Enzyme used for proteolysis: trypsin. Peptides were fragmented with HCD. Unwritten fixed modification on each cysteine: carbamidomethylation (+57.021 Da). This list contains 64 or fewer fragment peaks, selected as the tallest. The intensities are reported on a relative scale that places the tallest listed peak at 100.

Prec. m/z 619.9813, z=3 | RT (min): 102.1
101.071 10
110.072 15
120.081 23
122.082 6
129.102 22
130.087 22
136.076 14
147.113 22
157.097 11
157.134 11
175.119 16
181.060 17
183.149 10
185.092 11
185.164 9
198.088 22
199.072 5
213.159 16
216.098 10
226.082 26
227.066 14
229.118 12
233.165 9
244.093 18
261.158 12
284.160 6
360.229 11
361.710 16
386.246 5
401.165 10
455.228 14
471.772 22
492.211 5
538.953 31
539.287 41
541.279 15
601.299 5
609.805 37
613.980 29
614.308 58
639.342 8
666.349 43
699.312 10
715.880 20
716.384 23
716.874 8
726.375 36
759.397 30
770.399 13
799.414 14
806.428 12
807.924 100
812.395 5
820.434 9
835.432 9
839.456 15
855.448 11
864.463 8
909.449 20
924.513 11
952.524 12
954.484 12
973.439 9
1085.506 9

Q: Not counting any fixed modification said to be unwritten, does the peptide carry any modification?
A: No, none.

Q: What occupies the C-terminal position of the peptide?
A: Residue: arginine (R).

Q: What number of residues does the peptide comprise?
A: The peptide has 15 residues.

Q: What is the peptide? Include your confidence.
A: QDPSVLHTEEMRFLR - 0.99

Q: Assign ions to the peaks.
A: y1 +R = 175.119, y5++ = 361.710, y8++ +TEE = 541.279, y9++ +H = 609.805, y10++ +L = 666.349, y11++ +V = 715.880, y12++ +S = 759.397, y13++ +P = 807.924, y13+++ = 538.953, b2 +QD = 244.093, y9-NH3++ = 601.299, y13-NH3++ = 799.414, b2-H2O = 226.082, b2-NH3 = 227.066, a1 = 101.071, a2 = 216.098, parent-H2O+++ = 613.980, parent-NH3+++ = 614.308, int PS-CO = 157.097, int PS = 185.092, int VL-CO = 185.164, int VL = 213.159, int FL-CO = 233.165, int FL = 261.158, int PSV = 284.160, H immonium = 110.072, F immonium = 120.081, y13+++ isotope = 539.287, y11++ isotope = 716.384